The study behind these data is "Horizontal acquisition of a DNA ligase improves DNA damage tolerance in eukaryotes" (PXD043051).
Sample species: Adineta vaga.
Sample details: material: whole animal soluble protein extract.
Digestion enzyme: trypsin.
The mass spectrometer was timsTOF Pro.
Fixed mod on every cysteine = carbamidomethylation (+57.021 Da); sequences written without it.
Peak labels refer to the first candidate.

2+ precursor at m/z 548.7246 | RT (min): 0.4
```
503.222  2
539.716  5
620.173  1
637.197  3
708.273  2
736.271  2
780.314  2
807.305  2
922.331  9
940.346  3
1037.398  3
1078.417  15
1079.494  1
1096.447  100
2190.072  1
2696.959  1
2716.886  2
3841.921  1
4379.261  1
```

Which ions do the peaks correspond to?
539.716 -> precursor-H2O 2+, 620.173 -> b4-NH3, 637.197 -> b4, 708.273 -> a5, 736.271 -> b5, 780.314 -> y6, 807.305 -> b6, 922.331 -> b7, 940.346 -> y7, 1096.447 -> precursor

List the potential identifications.
- RCCCVADR, probability 99%